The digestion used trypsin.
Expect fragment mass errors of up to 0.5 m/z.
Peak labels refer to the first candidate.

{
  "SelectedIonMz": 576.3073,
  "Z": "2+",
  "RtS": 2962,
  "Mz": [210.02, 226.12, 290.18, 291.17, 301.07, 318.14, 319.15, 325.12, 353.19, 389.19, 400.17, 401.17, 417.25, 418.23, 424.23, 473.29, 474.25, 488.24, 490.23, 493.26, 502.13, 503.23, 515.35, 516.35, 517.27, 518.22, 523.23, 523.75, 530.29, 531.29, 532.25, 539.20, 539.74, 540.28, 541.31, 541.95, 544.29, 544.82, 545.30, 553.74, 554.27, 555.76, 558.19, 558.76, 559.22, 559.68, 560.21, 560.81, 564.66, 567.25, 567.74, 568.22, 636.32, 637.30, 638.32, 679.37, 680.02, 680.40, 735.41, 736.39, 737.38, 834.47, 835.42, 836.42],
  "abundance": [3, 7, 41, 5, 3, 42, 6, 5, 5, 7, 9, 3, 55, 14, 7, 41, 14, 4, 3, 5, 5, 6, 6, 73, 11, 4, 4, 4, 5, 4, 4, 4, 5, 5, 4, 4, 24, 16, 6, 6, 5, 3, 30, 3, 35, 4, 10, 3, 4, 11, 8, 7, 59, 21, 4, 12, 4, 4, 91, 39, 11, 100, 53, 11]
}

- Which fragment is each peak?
  y4	473.29
y5	636.32
y6	735.41
y7	834.47
b3	318.14
b4	417.25
b5	516.35
b6	679.37
b4-NH3	400.17
a3	290.18
a4	389.19
precursor-H2O 2+	567.25
b4-NH3 iso1	401.17
b4 iso1	418.23
y4 iso1	474.25
b5 iso1	517.27
y5 iso1	637.30
y6 iso1	736.39
y7 iso1	835.42

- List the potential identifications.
  1. GM(ox)LVVYPQTK	high